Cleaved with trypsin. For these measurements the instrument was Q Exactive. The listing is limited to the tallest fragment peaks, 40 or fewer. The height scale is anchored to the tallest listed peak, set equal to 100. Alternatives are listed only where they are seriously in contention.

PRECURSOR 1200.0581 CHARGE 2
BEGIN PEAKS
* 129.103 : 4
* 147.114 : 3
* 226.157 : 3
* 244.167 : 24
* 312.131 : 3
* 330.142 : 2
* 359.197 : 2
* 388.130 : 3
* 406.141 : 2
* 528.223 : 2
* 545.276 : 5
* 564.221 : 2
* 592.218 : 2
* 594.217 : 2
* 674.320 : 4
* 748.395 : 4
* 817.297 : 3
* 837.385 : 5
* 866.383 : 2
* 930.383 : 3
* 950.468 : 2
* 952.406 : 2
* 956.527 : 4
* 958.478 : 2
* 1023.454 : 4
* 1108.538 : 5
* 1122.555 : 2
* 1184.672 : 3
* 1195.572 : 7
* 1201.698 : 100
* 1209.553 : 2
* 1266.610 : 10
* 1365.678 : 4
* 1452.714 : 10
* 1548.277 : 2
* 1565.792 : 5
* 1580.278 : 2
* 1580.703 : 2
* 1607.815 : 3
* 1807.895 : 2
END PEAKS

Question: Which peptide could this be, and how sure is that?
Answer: GNSM[+15.9949]WNQLSVASGTLYEWDPK
Reliability: 0.99

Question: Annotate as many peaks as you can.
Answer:
y(1): 147.11
y(2): 244.17
y(3): 359.20
y(4): 545.28
y(5): 674.32
y(6): 837.39
y(7): 950.47
y(9): 1108.54
y(10): 1195.57
y(11): 1266.61
y(12): 1365.68
y(13): 1452.71
y(14): 1565.79
y(16): 1807.90
b(4): 406.14
b(5): 592.22
y(1)-H2O: 129.10
y(2)-H2O: 226.16
b(4)-H2O: 388.13
b(5)-CH4SO: 528.22
b(7)-NH3: 817.30
b(8)-NH3: 930.38

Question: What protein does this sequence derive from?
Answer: Aconitate hydratase 1 (ACO1, Q42560), residues 623 to 643.

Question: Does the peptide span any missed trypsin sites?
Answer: Missed cleavages: none.